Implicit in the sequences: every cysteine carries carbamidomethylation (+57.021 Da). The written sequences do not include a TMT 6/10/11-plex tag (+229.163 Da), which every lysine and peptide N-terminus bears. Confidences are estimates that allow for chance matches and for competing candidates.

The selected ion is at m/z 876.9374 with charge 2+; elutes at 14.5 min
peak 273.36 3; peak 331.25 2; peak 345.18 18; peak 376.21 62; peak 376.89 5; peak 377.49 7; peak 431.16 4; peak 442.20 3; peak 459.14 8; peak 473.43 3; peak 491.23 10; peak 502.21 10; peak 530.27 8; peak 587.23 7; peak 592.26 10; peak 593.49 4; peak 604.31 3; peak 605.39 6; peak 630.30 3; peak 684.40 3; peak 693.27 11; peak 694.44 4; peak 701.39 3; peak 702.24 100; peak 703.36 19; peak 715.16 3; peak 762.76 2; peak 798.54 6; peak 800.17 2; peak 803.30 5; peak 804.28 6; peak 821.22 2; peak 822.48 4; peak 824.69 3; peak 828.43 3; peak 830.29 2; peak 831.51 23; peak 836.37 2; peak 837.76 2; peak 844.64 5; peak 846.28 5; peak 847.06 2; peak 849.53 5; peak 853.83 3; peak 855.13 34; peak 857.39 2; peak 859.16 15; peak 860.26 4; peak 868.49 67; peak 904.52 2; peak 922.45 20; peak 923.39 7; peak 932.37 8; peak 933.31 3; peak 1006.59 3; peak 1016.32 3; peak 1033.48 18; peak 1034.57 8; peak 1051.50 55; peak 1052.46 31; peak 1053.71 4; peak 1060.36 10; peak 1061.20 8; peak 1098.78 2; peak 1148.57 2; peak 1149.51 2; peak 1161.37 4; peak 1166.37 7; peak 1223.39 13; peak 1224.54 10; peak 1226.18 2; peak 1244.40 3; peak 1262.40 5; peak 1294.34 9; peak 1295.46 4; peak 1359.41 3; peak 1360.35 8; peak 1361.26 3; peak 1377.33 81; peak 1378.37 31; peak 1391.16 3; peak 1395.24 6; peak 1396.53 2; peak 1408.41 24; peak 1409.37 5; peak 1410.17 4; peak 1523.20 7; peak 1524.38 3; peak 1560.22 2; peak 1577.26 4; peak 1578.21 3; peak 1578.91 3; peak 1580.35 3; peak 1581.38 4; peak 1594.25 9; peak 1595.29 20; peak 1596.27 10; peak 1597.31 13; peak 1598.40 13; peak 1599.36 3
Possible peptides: {"DNAGDETQTTDK": "confident"}
Modifications: only the fixed ones
Calculated monoisotopic mass: 1751.8579 Da
Mass error: +1.3 ppm
Backbone bonds with an ion: 11 of 11
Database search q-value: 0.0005
Organism: Mus musculus
Residues whose order the peaks leave open: none
Matched peaks: {"376.21": "y_1+", "491.23": "y_2+", "592.26": "y_3+", "693.27": "y_4+", "922.45": "y_6+", "1051.50": "y_7+", "1223.39": "y_9+", "1408.41": "y_11+", "345.18": "b_1+", "459.14": "b_2+", "530.27": "b_3+", "587.23": "b_4+", "702.24": "b_5+", "932.37": "b_7+", "1060.36": "b_8+", "1161.37": "b_9+", "1262.40": "b_10+", "1377.33": "b_11+", "804.28": "y_5-NH3+", "1033.48": "y_7-H2O+", "1148.57": "y_8-H2O+", "442.20": "b_2-NH3+", "1244.40": "b_10-H2O+", "1359.41": "b_11-H2O+", "431.16": "a_2+", "502.21": "a_3+", "694.44": "y_4+ M+1", "703.36": "b_5+ M+1", "923.39": "y_6+ M+1", "933.31": "b_7+ M+1", "1034.57": "y_7-H2O+ M+1", "1052.46": "y_7+ M+1", "1061.20": "b_8+ M+1", "1224.54": "y_9+ M+1", "1378.37": "b_11+ M+1", "1409.37": "y_11+ M+1"}

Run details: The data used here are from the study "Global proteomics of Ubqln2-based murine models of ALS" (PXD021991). Species in the dataset: Homo sapiens and Mus musculus. The sample: material: hippocampus; tmt channels: Ubqln2 knockout and wild type littermates mixed; method: TMT10-plex SPS-MS3, Orbitrap Fusion; fraction: 4. Cleavage enzyme: trypsin. Precursor fragmentation: CID. Expect fragment mass errors of up to 0.5 m/z.